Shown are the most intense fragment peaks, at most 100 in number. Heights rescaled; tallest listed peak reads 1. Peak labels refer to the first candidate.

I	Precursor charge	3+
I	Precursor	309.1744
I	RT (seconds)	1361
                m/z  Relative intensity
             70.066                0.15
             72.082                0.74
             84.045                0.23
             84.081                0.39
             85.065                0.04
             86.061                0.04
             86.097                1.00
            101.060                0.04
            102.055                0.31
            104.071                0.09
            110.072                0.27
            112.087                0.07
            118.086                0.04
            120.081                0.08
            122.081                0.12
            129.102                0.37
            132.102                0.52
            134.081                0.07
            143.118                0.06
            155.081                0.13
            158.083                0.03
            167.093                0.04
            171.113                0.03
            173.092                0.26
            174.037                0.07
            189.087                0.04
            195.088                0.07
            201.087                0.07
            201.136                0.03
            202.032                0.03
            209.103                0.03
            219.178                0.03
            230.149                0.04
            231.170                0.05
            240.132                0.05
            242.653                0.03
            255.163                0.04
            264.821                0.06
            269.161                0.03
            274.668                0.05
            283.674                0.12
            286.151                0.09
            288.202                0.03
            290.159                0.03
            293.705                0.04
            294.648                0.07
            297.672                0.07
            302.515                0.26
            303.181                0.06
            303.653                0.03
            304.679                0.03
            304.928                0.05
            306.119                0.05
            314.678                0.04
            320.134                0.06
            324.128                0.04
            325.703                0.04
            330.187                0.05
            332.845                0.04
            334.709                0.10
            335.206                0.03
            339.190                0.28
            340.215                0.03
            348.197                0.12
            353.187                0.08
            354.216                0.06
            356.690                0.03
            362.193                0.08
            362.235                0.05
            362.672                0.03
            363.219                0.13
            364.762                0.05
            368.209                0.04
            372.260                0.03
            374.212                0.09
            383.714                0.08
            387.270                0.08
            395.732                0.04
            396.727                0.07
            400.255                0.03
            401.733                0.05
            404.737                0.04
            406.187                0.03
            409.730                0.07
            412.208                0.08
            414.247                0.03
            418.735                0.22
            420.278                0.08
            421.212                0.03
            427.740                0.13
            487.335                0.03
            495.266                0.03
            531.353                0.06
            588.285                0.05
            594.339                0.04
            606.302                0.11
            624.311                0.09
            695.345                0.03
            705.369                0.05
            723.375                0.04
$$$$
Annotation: 132.102 = y1 | 231.170 = y2 | 531.353 = y5 | 334.709 = y6 2+ | 363.219 = y7 2+ | 427.740 = y8 2+ | 201.087 = b2 | 624.311 = b6 | 695.345 = b7 | 325.703 = y6-H2O 2+ | 354.216 = y7-H2O 2+ | 418.735 = y8-H2O 2+ | 606.302 = b6-H2O | 303.653 = b6-H2O 2+ | 173.092 = a2 | 306.119 = EGH-H2O internal | 324.128 = EGH internal | 400.255 = TKAV internal | 72.082 = immonium V | 84.045 = immonium E-H2O | 84.081 = immonium K-NH3 | 86.097 = immonium L/I | 102.055 = immonium E | 110.072 = immonium H
Interpretation: AEGHTKAVL (0.99)
Chemical formula: C40H68N12O13 | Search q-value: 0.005 | Protein: Kinesin-like protein KIF21A (KIF21A, Q7Z4S6) | Location: 1343-1351 | Protein's organism: Homo sapiens | Measured neutral mass: 924.501 Da

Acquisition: In terms of species, the sample is from Homo sapiens. Sample conditions: strain: HMy2.C1R transfected with HLA-B*40:02; material: B lymphoblastoid cells; extract: HLA class I-bound peptides (W6/32 immunoaffinity, acid elution). Protease treatment was omitted before the peptides were measured. Fragmentation was carried out by HCD, with Q Exactive as the instrument.